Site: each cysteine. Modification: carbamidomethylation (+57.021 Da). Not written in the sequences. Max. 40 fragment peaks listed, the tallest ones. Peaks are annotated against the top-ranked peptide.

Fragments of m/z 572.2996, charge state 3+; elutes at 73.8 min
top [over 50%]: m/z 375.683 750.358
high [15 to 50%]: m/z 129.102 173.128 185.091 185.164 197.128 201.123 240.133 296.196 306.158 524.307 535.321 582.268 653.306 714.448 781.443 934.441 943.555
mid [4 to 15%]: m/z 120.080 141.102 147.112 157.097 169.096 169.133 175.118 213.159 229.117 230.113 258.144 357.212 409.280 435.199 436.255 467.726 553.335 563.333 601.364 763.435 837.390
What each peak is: y1 (175.118), y2 (306.158), y3 (435.199), y4 (582.268), y5 (653.306), y6 (750.358), y6²⁺ (375.683), y7 (837.390), y8 (934.441), y8²⁺ (467.726), b2 (258.144), b5 (553.335), b7 (781.443), b2-H2O (240.133), b3-H2O²⁺ (169.096), b4-H2O (436.255), b5-H2O (535.321), b7-H2O (763.435), internal PS-CO (157.097), internal PV-CO (169.133), internal PS (185.091), internal VI-CO (185.164), internal PV (197.128), internal ID-CO (201.123), internal VI (213.159), internal ID (229.117), internal PVV (296.196), internal PVVI (409.280), internal PVVID (524.307), imm F (120.080)
Best candidate: EKPVVIDPSPAFEMR
Est. probability: 99%
Mods: none
Calculated monoisotopic mass: 1713.8760 Da
Precursor mass error: +0.6 ppm
Cleavages seen: 10 of 14
Precursor neutral mass: 1713.877 Da

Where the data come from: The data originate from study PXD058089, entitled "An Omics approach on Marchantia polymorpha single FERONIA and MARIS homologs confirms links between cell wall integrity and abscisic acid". The sample was sourced from Marchantia polymorpha. Recorded for this sample: run type: fraction series; material: thallus with rhizoids; pooled conditions: Tak-1, Tak-2, Mpfer-1, Mpmri-1; extract: strong cation exchange fractionation; fraction: SCX fraction 7. Digestion: trypsin. Instrument: Q Exactive Plus; fragmentation: HCD.